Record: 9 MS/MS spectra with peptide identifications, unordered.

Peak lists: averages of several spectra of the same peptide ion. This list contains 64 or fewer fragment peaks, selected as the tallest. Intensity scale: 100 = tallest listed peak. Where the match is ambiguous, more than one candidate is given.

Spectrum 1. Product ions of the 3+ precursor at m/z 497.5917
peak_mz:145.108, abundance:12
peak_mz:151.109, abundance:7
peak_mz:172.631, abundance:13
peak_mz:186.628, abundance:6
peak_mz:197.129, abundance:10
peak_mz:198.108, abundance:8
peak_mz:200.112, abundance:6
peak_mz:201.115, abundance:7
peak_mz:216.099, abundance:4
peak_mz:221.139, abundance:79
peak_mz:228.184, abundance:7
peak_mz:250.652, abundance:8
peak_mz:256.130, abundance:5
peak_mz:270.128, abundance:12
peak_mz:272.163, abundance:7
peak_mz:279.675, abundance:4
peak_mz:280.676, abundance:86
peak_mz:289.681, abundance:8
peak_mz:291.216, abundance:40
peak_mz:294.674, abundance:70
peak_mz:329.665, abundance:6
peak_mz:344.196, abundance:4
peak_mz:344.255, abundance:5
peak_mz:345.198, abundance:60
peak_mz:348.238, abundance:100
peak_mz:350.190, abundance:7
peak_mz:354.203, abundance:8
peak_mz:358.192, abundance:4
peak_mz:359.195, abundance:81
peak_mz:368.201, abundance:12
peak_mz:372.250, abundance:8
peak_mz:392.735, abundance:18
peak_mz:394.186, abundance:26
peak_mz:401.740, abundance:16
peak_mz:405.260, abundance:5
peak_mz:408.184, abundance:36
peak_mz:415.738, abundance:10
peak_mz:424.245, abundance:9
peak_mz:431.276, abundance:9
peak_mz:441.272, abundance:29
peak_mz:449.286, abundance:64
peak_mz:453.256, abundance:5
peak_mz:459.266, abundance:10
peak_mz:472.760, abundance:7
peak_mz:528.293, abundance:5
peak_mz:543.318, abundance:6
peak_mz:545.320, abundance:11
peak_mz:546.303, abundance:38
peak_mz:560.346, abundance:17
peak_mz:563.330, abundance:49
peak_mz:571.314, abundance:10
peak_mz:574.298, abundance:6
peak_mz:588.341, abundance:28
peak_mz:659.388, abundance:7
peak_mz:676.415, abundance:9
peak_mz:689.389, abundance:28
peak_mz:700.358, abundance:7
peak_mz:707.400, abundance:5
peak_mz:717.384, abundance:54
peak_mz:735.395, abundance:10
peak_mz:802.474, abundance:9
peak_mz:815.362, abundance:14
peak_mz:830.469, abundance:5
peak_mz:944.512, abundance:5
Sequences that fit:
1. [iTRAQ4plex]-RAS[Phospho]FEINTGK[iTRAQ4plex], probability 99%
Annotation:
  348.238 y2+
  359.195 b5-H3PO4++
  221.139 b3-H3PO4++
  294.674 b4-H3PO4++
  449.286 y3+
  717.384 b5-H3PO4+
  563.330 y4+
  291.216 y1+
  546.303 y4-NH3+
  408.184 b5++
  441.272 b3-H3PO4+
  588.341 b4-H3PO4+
  815.362 b5+
  270.128 b3++
  145.108 cleaved tag
  545.320 y4-H2O+
  415.738 b6-H3PO4++
  676.415 y5+
  431.276 y3-H2O+
  372.250 b2+
  151.109 b1++
  472.760 b7-H3PO4++
  659.388 y5-NH3+
  186.628 b2++
  344.255 a2+
  830.469 b6-H3PO4+
  944.512 b7-H3PO4+
  216.099 int NT

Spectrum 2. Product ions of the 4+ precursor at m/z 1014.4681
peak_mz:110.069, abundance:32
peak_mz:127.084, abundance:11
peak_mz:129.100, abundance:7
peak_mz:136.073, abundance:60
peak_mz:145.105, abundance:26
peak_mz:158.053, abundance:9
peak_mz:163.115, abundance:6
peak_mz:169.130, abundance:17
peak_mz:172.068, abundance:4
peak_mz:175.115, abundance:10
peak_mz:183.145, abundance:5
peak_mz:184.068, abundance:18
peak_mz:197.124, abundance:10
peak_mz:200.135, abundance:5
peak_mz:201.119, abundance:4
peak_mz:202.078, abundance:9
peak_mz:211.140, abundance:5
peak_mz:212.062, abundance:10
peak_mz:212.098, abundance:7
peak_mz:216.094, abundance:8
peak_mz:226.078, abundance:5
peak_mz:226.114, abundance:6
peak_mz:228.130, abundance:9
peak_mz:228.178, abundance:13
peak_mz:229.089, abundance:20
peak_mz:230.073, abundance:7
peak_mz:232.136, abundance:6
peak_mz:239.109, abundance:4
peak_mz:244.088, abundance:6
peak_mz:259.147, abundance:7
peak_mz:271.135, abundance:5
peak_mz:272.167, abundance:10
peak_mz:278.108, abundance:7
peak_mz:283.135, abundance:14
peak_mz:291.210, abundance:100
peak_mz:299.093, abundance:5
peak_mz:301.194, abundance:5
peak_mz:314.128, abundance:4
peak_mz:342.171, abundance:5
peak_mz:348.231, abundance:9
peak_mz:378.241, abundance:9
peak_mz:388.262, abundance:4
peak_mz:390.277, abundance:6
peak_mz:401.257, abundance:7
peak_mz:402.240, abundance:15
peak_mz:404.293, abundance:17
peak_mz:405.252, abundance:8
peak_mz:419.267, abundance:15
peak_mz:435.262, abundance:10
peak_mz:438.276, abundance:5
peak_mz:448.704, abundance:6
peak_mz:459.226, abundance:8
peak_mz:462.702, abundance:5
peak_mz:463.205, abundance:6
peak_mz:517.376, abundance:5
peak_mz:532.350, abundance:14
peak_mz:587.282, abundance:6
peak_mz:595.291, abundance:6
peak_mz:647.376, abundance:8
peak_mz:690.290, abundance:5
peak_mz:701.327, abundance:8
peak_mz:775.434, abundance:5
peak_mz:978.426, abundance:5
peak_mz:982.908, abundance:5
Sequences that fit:
1. [iTRAQ4plex]-NAEQNYNMTHTFDNGTFSNNPVYTNNFQDIQK[iTRAQ4plex], probability 90%
Annotation:
  291.210 y1+
  136.073 imm(Y)
  110.069 imm(H)
  145.105 cleaved tag
  229.089 int NN
  184.068 int SN-H2O
  169.130 int PV-CO
  402.240 y2-NH3+
  419.267 y2+
  532.350 y3+
  197.124 int PV
  202.078 int SN
  647.376 y4+
  216.094 int TN
  459.226 b3+
  701.327 b5+
  401.257 y2-H2O+
  259.147 b1+
  212.098 int NP
  230.073 int DN
  278.108 int NY
  244.088 int QD
  587.282 b4+
  775.434 y5+
  982.908 b16-H2O++
  978.426 b7+
  172.068 int NG
  239.109 int TH

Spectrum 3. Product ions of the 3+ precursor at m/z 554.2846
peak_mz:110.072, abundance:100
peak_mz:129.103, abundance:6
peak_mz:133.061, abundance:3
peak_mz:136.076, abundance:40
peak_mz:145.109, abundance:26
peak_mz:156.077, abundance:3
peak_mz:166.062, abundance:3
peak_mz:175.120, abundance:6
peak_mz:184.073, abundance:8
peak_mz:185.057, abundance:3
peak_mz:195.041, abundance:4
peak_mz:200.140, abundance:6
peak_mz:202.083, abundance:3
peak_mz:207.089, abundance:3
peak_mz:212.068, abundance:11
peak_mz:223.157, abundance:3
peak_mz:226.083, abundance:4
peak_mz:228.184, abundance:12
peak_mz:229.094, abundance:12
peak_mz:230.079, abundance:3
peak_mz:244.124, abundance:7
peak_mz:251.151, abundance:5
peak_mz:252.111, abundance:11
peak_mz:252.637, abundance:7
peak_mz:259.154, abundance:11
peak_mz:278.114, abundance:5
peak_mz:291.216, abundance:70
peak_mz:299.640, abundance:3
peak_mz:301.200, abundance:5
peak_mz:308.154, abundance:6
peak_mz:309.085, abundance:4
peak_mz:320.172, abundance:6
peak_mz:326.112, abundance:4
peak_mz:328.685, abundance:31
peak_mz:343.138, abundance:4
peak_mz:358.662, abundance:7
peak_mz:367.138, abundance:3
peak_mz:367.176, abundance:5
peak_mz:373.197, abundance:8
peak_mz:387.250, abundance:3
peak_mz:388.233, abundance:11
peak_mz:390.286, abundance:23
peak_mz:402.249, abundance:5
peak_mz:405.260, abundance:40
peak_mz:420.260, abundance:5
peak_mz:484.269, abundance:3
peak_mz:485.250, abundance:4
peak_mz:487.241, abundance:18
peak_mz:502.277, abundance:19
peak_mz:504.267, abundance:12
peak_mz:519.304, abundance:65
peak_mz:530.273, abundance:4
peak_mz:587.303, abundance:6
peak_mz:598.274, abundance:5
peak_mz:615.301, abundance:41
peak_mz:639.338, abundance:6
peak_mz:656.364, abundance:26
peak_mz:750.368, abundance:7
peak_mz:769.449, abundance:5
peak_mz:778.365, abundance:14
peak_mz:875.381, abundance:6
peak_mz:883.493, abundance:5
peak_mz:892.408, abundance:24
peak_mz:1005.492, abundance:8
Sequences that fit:
1. [iTRAQ4plex]-NNNQYNLHNNK[iTRAQ4plex], probability 99%
Annotation:
  110.072 imm(H)
  291.216 y1+
  519.304 y3+
  615.301 b4+
  405.260 y2+
  136.076 imm(Y)
  328.685 y4++
  656.364 y4+
  145.109 cleaved tag
  892.408 b6+
  502.277 y3-NH3+
  487.241 b3+
  778.365 b5+
  229.094 int NN
  252.111 int HN
  388.233 y2-NH3+
  259.154 b1+
  1005.492 b7+
  373.197 b2+
  750.368 a5+
  587.303 a4+
  875.381 b6-NH3+
  320.172 y4-NH3++
  639.338 y4-NH3+
  769.449 y5+
  251.151 int LH
  598.274 b4-NH3+
  278.114 int YN
  883.493 y6+
  387.250 y2-H2O+
  223.157 int LH-CO

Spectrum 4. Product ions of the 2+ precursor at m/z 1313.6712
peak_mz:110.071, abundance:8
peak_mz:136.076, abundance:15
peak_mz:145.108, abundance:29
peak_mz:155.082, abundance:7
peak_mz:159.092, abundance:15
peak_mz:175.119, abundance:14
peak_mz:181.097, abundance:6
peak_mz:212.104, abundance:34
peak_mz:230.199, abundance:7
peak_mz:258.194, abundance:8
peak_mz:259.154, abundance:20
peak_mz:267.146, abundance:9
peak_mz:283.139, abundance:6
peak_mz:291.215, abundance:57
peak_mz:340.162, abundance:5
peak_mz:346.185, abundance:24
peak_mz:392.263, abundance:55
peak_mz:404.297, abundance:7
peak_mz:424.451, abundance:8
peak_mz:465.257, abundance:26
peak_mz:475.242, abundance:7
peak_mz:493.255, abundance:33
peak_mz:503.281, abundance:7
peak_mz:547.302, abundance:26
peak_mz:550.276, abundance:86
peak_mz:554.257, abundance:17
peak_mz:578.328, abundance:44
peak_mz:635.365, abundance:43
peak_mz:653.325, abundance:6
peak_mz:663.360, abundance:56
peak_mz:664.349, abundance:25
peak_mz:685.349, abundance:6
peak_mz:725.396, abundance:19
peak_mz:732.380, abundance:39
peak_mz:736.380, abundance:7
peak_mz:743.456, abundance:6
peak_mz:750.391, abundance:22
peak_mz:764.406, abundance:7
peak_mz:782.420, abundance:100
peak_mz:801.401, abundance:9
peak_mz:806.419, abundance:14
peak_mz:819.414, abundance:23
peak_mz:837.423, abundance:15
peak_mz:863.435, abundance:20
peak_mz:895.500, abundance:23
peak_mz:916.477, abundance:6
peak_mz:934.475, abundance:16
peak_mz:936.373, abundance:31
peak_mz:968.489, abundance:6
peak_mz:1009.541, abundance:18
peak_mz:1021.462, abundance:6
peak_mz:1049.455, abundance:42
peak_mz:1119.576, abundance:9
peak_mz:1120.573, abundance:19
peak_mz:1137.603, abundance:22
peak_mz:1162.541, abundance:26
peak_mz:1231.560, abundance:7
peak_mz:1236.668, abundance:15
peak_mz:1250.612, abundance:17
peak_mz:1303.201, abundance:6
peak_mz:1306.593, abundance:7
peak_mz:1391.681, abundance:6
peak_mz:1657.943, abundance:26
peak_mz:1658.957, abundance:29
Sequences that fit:
1. [iTRAQ4plex]-NSFGLSSPNNLDVQNIGFGETK[iTRAQ4plex], probability 99%
Annotation:
  782.420 y6+
  550.276 b4+
  291.215 y1+
  663.360 b5+
  392.263 y2+
  578.328 y4+
  635.365 a5+
  732.380 b6-H2O+
  212.104 int PN
  493.255 b3+
  145.108 cleaved tag
  465.257 a3+
  346.185 b2+
  895.500 y7+
  819.414 b7-H2O+
  750.391 b6+
  1137.603 y9+
  259.154 b1+
  1120.573 y9-NH3+
  725.396 y5+
  1009.541 y8+
  554.257 int PNNLD
  934.475 b8+
  1236.668 y10+
  837.423 b7+
  764.406 y6-H2O+
  475.242 b3-H2O+
  653.325 int PNNLDV

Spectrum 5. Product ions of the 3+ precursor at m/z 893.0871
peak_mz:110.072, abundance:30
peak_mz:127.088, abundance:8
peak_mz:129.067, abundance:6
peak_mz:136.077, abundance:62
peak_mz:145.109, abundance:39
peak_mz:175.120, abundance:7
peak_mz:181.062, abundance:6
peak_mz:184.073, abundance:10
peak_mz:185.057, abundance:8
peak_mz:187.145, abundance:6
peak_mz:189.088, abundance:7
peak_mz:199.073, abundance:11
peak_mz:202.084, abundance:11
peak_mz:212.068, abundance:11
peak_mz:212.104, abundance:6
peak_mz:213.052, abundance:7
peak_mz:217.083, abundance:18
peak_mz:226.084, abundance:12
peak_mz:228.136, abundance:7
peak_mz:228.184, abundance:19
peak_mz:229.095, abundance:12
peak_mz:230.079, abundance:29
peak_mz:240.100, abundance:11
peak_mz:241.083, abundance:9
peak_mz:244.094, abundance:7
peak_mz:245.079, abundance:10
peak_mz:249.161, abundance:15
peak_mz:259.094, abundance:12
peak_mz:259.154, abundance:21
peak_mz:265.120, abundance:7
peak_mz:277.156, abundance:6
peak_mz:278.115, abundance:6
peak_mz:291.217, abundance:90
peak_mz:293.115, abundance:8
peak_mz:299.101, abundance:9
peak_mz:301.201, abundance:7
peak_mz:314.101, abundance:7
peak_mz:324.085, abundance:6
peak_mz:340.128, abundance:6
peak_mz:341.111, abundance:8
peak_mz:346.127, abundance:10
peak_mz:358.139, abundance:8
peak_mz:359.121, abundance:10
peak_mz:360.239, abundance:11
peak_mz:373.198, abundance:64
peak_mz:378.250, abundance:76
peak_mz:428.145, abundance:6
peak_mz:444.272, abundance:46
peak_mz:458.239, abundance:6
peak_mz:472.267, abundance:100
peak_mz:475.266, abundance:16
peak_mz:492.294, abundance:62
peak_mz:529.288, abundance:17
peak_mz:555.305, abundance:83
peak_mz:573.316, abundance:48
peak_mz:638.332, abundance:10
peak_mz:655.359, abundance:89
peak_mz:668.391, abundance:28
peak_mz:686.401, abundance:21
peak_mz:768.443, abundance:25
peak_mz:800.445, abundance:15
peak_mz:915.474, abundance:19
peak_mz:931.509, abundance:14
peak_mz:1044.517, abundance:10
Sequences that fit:
1. [iTRAQ4plex]-NNVTINDEQNDSEEYIYNSK[iTRAQ4plex], probability 99%
Annotation:
  472.267 b3+
  291.217 y1+
  655.359 y4+
  555.305 b4-H2O+
  378.250 y2+
  373.198 b2+
  492.294 y3+
  136.077 imm(Y)
  573.316 b4+
  444.272 a3+
  145.109 cleaved tag
  230.079 int ND
  668.391 b5-H2O+
  768.443 y5+
  686.401 b5+
  259.154 b1+
  915.474 b7+
  217.083 int SE
  475.266 y3-NH3+
  249.161 int YI-CO
  800.445 b6+
  931.509 y6+
  259.094 int EE
  199.073 int SE-H2O
  202.084 int NS
  360.239 y2-H2O+
  638.332 y4-NH3+
  359.121 int NDE
  346.127 int SEE
  245.079 int DE
  184.073 int NS-H2O
  1044.517 b8+
  241.083 int EE-H2O
  341.111 int NDE-H2O
  358.139 int QND
  293.115 int EY
  189.088 int SE-CO
  265.120 int EY-CO
  228.136 int IN
  277.156 int YI
  278.115 int YN

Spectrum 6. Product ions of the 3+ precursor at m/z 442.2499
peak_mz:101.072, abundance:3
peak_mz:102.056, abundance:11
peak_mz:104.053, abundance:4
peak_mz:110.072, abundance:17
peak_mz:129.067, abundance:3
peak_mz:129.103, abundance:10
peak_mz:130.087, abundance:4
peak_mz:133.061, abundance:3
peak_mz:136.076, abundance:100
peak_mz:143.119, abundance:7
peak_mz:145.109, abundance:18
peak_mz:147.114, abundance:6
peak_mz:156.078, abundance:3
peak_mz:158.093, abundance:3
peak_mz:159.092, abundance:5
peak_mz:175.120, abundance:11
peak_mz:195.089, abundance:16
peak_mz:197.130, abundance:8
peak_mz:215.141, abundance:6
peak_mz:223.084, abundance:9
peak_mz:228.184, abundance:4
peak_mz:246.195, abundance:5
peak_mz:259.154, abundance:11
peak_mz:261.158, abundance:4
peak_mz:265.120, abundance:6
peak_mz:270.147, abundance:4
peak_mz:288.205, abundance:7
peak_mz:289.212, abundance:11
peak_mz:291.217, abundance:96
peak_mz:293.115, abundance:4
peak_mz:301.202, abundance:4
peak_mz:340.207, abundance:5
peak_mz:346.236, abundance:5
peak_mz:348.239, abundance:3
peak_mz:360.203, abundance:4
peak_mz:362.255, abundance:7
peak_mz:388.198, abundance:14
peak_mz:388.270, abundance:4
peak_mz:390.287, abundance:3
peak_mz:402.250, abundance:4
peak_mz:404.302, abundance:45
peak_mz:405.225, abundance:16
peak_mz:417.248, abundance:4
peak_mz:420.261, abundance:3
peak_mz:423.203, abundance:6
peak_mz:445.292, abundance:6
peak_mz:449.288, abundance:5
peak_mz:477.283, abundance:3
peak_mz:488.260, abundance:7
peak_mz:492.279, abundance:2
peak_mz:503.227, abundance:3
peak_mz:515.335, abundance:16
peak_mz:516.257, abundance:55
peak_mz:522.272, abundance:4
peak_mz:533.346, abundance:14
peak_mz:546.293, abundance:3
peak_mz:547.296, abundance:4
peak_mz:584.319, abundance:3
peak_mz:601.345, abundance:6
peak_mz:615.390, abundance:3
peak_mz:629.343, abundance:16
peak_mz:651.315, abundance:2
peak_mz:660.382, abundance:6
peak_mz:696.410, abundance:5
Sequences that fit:
1. [iTRAQ4plex]-NEQLYELK[iTRAQ4plex], probability 99%
Annotation:
  136.076 imm(Y)
  291.217 y1+
  516.257 b3+
  404.302 y2+
  145.109 cleaved tag
  629.343 b4+
  515.335 y3-H2O+
  533.346 y3+
  388.198 b2+
  102.056 imm(E)
  259.154 b1+
  488.260 a3+
  265.120 int YE-CO
  601.345 a4+
  696.410 y4+
  293.115 int YE
  360.203 a2+
  101.072 imm(Q)

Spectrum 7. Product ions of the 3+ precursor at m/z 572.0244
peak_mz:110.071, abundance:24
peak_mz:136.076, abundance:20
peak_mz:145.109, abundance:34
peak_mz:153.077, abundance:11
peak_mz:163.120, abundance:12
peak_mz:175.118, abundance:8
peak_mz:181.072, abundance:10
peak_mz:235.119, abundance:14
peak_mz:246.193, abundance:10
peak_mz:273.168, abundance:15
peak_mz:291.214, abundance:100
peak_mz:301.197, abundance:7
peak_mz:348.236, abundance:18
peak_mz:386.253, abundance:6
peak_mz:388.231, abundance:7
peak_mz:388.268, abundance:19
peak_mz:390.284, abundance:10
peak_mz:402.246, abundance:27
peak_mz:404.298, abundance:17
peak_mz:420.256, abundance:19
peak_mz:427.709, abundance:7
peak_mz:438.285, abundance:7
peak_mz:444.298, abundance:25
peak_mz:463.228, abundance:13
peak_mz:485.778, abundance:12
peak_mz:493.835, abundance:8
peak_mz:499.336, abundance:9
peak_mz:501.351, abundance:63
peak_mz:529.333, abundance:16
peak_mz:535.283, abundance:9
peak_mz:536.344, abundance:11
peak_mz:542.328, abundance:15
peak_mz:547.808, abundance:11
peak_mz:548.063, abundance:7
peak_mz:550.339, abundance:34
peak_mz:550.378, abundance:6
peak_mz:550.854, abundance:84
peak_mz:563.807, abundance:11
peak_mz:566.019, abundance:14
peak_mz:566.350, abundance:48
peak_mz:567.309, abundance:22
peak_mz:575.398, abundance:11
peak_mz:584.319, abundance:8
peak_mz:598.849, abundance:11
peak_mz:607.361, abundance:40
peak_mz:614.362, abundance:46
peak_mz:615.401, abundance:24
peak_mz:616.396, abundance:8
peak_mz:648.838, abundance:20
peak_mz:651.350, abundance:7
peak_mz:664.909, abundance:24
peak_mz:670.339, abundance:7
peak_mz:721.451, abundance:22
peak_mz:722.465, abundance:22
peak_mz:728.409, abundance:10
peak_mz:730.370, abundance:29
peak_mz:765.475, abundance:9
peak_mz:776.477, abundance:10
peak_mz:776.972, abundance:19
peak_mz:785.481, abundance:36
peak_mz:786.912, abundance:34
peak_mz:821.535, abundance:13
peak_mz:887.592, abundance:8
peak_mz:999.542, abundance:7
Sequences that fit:
1. [iTRAQ4plex]-QILDNVK[iTRAQ4plex]NPIK[iTRAQ4plex], probability 99%
Annotation:
  291.214 y1+
  550.854 y7++
  501.351 y3+
  566.350 precursor-NH3+++
  614.362 b4+
  607.361 b8++
  145.109 cleaved tag
  550.339 b7++
  444.298 y5++
  664.909 y9++
  721.451 y10++
  404.298 y2+
  273.168 b1+
  566.019 precursor-H2O+++
  598.849 b8-NH3++
  728.409 b5+
  499.336 b3+
  493.835 y6++
  887.592 y5+
  386.253 b2+

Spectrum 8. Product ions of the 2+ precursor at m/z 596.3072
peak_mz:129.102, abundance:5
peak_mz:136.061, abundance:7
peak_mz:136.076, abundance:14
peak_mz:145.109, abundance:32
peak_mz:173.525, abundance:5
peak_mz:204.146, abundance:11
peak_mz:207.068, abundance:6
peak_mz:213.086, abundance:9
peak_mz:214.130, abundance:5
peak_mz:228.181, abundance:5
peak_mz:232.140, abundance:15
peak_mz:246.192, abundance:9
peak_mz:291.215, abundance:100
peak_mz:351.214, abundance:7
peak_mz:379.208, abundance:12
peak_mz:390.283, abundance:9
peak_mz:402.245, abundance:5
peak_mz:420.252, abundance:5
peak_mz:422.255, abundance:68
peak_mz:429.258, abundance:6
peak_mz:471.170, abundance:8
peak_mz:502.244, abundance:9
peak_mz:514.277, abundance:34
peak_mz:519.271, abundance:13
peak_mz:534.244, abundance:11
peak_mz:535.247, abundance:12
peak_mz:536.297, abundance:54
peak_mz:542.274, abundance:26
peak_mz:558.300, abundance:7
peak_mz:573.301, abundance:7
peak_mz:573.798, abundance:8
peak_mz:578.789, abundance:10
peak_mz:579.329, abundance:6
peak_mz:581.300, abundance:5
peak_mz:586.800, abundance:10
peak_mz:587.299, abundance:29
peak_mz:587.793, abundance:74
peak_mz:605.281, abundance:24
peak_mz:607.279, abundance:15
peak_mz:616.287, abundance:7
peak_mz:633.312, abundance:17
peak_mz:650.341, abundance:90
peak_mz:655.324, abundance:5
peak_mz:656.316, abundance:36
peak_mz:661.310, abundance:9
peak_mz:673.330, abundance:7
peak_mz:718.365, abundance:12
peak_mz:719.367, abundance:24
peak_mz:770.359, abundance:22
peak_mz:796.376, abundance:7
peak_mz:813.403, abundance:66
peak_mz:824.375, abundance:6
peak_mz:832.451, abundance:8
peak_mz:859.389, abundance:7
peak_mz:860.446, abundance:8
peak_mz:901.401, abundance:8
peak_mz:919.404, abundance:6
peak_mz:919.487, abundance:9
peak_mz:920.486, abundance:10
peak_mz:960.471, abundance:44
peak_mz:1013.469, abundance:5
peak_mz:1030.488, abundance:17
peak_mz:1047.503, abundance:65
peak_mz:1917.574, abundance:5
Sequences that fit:
1. [iTRAQ4plex]-SFYNNMK[iTRAQ4plex], probability 99%
Annotation:
  291.215 y1+
  650.341 y4+
  587.793 precursor-NH3++
  422.255 y2+
  813.403 y5+
  536.297 y3+
  960.471 y6+
  656.316 b4+
  514.277 a3+
  145.109 cleaved tag
  587.299 precursor-H2O++
  542.274 b3+
  770.359 b5+
  633.312 y4-NH3+
  232.140 b1+
  136.076 imm(Y)
  519.271 y3-NH3+
  379.208 b2+
  204.146 a1+
  901.401 b6+
  351.214 a2+
  796.376 y5-NH3+

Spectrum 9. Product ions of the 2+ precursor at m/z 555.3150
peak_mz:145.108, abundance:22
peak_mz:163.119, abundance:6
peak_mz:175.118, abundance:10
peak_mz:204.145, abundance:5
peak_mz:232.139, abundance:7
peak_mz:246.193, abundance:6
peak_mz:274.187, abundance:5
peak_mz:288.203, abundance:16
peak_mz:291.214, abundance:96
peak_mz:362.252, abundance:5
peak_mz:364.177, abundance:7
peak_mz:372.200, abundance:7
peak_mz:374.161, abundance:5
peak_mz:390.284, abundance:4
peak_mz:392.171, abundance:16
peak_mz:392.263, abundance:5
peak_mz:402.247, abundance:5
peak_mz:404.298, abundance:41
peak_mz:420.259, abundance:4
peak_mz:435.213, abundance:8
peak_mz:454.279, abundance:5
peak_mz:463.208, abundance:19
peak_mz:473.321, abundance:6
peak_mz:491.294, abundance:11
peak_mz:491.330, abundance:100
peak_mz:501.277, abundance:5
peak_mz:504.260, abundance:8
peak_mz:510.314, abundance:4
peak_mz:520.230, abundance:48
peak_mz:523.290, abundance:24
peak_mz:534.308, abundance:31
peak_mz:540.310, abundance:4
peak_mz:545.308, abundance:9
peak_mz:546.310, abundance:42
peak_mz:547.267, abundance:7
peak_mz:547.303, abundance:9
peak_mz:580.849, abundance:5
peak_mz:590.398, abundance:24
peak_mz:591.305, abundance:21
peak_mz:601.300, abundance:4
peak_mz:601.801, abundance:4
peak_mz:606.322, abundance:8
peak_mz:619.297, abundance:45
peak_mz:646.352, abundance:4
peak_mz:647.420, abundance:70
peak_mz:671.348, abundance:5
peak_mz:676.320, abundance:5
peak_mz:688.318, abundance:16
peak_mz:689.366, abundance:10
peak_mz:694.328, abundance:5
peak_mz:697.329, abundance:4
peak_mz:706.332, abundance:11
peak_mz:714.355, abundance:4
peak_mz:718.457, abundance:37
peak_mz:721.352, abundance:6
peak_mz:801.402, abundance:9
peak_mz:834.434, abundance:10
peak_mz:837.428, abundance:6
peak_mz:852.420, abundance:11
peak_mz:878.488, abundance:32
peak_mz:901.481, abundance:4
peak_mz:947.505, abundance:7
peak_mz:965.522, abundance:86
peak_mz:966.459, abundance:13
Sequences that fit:
1. [iTRAQ4plex]-SC[Carbamidomethyl]AGVSLK[iTRAQ4plex], probability 99%
Annotation:
  491.330 y3+
  291.214 y1+
  647.420 y5+
  520.230 b4+
  619.297 b5+
  546.310 precursor-H2O++
  404.298 y2+
  718.457 y6+
  878.488 y7+
  590.398 y4+
  145.108 cleaved tag
  591.305 a5+
  463.208 b3+
  392.171 b2+
  688.318 b6-H2O+
  706.332 b6+
  801.402 b7-H2O+
  435.213 a3+
  232.139 b1+
  364.177 a2+
  473.321 y3-H2O+
  374.161 b2-H2O+
  274.187 y1-NH3+
  204.145 a1+

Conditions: The specimen is from Plasmodium falciparum. Ions fragmented via HCD.